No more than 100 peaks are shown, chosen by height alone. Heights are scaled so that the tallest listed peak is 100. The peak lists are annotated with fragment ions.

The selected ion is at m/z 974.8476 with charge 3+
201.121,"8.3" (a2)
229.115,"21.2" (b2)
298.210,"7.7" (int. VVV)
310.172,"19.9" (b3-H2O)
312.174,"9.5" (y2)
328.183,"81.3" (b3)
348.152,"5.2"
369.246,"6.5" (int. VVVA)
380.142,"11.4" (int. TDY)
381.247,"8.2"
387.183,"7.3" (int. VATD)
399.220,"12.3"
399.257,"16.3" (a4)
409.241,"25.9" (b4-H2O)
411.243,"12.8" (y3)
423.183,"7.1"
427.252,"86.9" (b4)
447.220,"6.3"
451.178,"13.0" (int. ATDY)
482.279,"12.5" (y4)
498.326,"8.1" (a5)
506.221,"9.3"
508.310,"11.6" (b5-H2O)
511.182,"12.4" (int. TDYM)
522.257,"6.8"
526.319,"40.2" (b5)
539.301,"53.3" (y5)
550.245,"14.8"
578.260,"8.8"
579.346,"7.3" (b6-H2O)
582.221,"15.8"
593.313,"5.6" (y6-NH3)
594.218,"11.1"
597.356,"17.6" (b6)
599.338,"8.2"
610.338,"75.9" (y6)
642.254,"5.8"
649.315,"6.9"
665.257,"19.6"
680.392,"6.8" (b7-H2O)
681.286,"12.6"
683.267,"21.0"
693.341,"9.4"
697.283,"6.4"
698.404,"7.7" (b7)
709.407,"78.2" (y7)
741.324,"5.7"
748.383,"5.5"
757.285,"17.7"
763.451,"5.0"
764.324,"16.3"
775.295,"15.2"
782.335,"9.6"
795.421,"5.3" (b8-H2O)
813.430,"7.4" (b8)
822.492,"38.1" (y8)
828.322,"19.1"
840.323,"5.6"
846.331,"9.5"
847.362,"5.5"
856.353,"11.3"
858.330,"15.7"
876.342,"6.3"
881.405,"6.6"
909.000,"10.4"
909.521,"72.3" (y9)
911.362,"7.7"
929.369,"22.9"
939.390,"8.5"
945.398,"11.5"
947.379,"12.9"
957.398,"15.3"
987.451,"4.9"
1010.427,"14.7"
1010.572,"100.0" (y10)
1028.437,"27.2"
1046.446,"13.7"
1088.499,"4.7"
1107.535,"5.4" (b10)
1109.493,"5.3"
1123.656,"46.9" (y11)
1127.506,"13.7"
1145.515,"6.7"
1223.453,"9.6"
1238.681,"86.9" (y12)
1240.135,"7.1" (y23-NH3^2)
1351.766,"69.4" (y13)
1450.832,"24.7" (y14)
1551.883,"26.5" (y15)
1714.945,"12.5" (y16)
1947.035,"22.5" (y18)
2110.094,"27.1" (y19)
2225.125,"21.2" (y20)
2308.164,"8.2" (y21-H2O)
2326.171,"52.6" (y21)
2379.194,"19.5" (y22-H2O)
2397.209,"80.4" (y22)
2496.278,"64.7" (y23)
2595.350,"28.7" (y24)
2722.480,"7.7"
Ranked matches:
- EVVVVATDYMTYTVIDITSLVAGAVHR	very high, 99%
PTMs: none | Precursor mass error: +0.0 ppm | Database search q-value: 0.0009 | Protein match: Epididymal-specific lipocalin-5 (Lcn5, A2AJB7) | Observed mass: 2921.521 Da | Stretches of unproven order: E1-V2, H26-R27

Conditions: Organism(s): Mus musculus. Conditions of this sample: material: sperm from caudal epididymis; time: 8 weeks old; multiplexed genotypes: Tmem232 knockout and wild type. Digest: trypsin. Recorded on timsTOF Pro. Multiply charged fragments may be listed at their singly charged m/z, since the data were charge-deconvoluted.